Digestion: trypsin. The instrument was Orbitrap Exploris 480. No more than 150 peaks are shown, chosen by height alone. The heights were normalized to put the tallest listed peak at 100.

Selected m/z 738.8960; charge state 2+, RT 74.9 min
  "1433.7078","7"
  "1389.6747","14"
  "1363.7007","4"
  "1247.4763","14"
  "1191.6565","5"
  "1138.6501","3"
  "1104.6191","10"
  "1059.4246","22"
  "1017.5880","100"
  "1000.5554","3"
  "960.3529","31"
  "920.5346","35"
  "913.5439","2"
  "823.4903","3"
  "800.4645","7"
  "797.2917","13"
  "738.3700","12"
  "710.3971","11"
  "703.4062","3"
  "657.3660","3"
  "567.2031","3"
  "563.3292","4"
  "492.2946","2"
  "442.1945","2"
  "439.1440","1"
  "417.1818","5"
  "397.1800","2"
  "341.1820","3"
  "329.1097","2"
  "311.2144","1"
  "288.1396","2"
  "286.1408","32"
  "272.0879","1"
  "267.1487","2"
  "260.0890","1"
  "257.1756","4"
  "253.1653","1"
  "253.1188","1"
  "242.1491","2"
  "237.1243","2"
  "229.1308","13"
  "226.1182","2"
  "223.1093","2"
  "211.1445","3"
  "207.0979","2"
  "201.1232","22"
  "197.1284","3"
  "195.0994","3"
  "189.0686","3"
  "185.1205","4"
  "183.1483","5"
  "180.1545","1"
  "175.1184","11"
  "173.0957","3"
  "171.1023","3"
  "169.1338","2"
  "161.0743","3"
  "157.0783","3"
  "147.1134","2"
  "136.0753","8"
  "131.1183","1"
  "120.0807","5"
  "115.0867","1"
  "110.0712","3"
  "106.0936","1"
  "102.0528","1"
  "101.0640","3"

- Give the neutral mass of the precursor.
  With 1.00728 as the proton mass, (m/z − 1.00728) × 2 = 1475.777 Da.

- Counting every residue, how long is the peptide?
  14 residues long.

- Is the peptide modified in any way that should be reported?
  Modifications to report: none.

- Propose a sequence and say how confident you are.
  LGDSSPPIFAFVAR
Estimated probability: 0.99

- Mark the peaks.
  y1+ at 175.12, y4+ at 492.29, y5+ at 563.33, y6+ at 710.40, y7+ at 823.49, y8+ at 920.53, y9+ at 1017.59, y10+ at 1104.62, y11+ at 1191.66, y13+ at 1363.70, b3+ at 286.14, y2-NH3+ at 229.13, y9-NH3+ at 1000.56, b5-H2O+ at 442.19, internal PI-CO at 183.15, internal PI at 211.14, internal GDS at 260.09, Imm-F at 120.08

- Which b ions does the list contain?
  b3.

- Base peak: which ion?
  The identity of the m/z 1017.5880 peak is y9+: the last 9 residues (PPIFAFVAR), charge 1+.

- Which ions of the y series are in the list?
  y1, y4, y5, y6, y7, y8, y9, y10, y11 and y13.